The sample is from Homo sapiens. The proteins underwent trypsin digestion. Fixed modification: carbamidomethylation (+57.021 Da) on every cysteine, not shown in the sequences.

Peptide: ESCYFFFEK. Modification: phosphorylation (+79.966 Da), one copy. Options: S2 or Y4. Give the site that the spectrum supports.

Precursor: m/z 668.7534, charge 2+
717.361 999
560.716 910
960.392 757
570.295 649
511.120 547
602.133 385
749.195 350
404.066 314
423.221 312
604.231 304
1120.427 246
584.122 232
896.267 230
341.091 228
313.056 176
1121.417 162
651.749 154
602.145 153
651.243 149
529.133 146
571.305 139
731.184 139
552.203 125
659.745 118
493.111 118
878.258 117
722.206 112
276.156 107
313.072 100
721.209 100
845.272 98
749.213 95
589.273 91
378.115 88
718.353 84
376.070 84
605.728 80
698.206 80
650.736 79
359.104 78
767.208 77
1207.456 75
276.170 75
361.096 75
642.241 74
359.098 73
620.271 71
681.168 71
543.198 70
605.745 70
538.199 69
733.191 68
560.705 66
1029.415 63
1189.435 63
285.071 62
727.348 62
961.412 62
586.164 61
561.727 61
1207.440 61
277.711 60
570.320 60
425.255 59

Putting the modification on Y4 matches y7^2 at 560.716, y6 at 960.392 and y7 at 1120.427; putting it on S2 does not. Site: Y4. Peptide: ESCY(ph)FFFEK.

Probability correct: 99%
Ion assignments: y5 at 717.361, y7^2 at 560.716, y6 at 960.392, y4 at 570.295, b4-18 at 602.133, b5-18 at 749.195, int(CY(ph)) at 404.066, y3 at 423.221, y8^2 at 604.231, y7 at 1120.427, b6-18 at 896.267, y7-17^2 at 552.203, prec-18^2 at 659.745, y2 at 276.156, int(CY(ph)FF) at 698.206, b3-18 at 359.104, b5 at 767.208, y8 at 1207.456, y8-18 at 1189.435